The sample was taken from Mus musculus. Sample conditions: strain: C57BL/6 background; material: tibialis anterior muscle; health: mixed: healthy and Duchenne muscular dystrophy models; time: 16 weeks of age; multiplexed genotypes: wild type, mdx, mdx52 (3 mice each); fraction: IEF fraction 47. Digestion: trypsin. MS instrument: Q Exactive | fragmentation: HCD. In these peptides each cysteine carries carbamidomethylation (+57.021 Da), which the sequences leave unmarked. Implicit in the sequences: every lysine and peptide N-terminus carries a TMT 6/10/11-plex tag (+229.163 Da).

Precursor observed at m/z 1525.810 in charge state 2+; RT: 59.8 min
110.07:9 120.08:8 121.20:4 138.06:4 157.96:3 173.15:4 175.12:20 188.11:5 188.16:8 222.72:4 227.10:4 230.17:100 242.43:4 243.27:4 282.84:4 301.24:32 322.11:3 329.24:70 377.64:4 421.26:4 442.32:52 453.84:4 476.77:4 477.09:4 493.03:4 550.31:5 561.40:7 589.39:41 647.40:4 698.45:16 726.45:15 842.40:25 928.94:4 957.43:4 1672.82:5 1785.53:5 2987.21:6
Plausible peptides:
1. VIFHPEFLSSTSPLLPVDYEEFVR (confidence 90%)
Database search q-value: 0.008
Protein match: Glycogen [starch] synthase, muscle (Gys1, Q9Z1E4)
Interpreted peaks: 175.12: y1, 421.26: y3, 842.40: y6, 957.43: y7, 329.24: b1, 442.32: b2, 589.39: b3, 726.45: b4, 301.24: a1, 561.40: a3, 698.45: a4, 227.10: int(PE), 110.07: immonium H, 120.08: immonium F, 230.17: tag ion